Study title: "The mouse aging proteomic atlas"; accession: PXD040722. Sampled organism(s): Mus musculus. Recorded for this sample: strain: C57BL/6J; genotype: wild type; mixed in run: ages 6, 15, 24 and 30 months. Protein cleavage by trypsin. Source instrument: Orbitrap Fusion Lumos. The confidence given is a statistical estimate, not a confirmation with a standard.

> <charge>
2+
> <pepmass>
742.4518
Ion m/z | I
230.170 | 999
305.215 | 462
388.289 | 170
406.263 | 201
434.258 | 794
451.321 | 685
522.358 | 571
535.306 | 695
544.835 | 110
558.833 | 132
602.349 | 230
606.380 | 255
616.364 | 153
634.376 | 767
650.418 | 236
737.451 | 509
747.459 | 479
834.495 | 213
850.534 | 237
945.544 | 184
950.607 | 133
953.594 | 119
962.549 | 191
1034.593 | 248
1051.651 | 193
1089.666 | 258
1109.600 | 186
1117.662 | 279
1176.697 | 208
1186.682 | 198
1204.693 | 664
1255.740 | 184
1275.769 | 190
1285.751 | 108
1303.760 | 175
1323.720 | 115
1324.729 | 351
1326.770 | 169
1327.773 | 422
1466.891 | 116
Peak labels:
451.321 → y(1) +K(+304.21)
522.358 → y(2) +A
650.418 → y(3) +Q
737.451 → y(4) +S
850.534 → y(5) +L
434.258 → b(1) +(+304.21)-E
535.306 → b(2) +T
634.376 → b(3) +V
747.459 → b(4) +L
834.495 → b(5) +S
962.549 → b(6) +Q
616.364 → b(3)-H2O
406.263 → a(1)
606.380 → a(3)
305.215 → intact tag
Candidates:
1. (+304.21)-ETVLSQAK(+304.21) 0.99
Modified residues: a TMTpro tag on the N-terminus and a TMTpro tag on K8
Theoretical neutral mass: 1482.8903 Da
Error: -0.8 ppm
Intensity explained: 51%
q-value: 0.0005
From protein: A-kinase anchor protein 5 (Akap5, D3YVF0)
Location: 361-368
Protein's organism: Mus musculus
Neutral mass: 1482.889 Da
Order not fixed by the main ion series: none